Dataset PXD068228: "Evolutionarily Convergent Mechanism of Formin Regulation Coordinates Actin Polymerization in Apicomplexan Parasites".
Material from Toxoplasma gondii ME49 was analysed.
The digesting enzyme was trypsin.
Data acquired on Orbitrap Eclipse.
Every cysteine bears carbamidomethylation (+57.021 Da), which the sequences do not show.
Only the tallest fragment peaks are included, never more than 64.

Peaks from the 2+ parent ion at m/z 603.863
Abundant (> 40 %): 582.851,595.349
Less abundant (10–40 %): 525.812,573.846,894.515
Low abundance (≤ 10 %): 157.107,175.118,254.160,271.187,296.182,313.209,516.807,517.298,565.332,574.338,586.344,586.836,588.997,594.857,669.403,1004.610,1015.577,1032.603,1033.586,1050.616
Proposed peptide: RRPQPVQVAR [0.90]
Modified residues: none
Formula: C51H91N21O13
Monoisotopic mass: 1205.7105 Da
Protein's organism: Toxoplasma gondii
Matched peaks: y1 175.118, y6 669.403, y8 894.515, y9 1050.616, y9^2 525.812, b2 313.209, b9 1032.603, b9^2 516.807, y1-H2O 157.107, y9-NH3 1033.586, y9-NH3^2 517.298, b2-NH3 296.182, b9-NH3 1015.577, a9 1004.610, prec-H2O^2 594.857, prec-NH3^2 595.349, internal-RP 254.160